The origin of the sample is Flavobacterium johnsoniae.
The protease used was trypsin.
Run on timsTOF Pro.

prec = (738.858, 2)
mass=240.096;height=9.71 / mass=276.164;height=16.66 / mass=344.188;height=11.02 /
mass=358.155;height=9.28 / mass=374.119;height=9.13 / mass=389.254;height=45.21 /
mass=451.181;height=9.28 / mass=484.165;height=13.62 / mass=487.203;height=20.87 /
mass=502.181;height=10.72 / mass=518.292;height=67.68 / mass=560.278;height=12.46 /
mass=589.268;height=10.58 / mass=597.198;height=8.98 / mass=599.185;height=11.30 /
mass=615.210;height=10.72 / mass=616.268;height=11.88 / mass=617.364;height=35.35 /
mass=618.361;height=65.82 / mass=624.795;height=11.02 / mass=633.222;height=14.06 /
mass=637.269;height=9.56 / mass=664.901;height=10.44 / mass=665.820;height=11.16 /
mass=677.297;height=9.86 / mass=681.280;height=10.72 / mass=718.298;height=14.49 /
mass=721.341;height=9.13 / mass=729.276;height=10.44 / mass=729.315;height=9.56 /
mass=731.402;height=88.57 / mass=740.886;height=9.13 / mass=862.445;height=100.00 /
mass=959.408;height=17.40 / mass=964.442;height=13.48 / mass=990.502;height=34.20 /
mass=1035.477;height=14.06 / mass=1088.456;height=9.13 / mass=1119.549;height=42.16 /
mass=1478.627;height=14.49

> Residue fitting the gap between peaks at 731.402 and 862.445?
For a gap of 131.043, the match is methionine (M), with residue mass 131.040.

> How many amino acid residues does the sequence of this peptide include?
The peptide is 12 residues long.

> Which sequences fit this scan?
IDEEQMNVEITR
Estimated probability: 0.99

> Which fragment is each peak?
276.164 -> y2, 358.155 -> b3, 374.119 -> internal DEE, 389.254 -> y3, 487.203 -> b4, 502.181 -> internal DEEQ, 518.292 -> y4, 560.278 -> y9^2, 617.364 -> y5, 624.795 -> y10^2, 729.276 -> b6-NH3, 731.402 -> y6, 862.445 -> y7, 959.408 -> b8, 990.502 -> y8, 1088.456 -> b9, 1119.549 -> y9

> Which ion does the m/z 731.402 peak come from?
The annotation at m/z 731.402 is y6, which stands for the last 6 residues (NVEITR), charge 1+.